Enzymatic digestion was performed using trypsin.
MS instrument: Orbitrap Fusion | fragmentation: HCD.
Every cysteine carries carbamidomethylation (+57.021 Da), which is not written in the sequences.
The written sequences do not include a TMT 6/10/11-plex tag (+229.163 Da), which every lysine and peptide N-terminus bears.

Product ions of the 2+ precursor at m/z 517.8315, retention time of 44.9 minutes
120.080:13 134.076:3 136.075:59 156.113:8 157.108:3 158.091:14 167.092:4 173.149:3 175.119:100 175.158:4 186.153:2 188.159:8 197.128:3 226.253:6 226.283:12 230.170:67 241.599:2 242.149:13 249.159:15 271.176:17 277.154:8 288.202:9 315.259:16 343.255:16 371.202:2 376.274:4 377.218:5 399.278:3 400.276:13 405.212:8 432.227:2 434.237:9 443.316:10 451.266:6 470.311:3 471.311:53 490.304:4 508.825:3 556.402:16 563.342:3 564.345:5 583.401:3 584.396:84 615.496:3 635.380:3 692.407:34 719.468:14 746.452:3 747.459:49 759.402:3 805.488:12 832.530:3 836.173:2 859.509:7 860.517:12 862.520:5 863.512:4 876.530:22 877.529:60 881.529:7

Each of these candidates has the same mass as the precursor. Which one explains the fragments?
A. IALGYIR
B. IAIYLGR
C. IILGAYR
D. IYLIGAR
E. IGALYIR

Answer: E, IGALYIR. Tally of matched b and y ions: 7 for A, 3 for B, 3 for C, 3 for D and 11 for E.

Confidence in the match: 99%
Assignments: 175.119 -> y1; 288.202 -> y2; 451.266 -> y3; 564.345 -> y4; 635.380 -> y5; 692.407 -> y6; 343.255 -> b1; 400.276 -> b2; 471.311 -> b3; 584.396 -> b4; 747.459 -> b5; 157.108 -> y1-H2O; 158.091 -> y1-NH3; 271.176 -> y2-NH3; 434.237 -> y3-NH3; 315.259 -> a1; 443.316 -> a3; 556.402 -> a4; 719.468 -> a5; 508.825 -> precursor-H2O++; 242.149 -> int GAL; 249.159 -> int LY-CO; 277.154 -> int LY; 405.212 -> int GALY; 136.075 -> immonium Y; 230.170 -> whole tag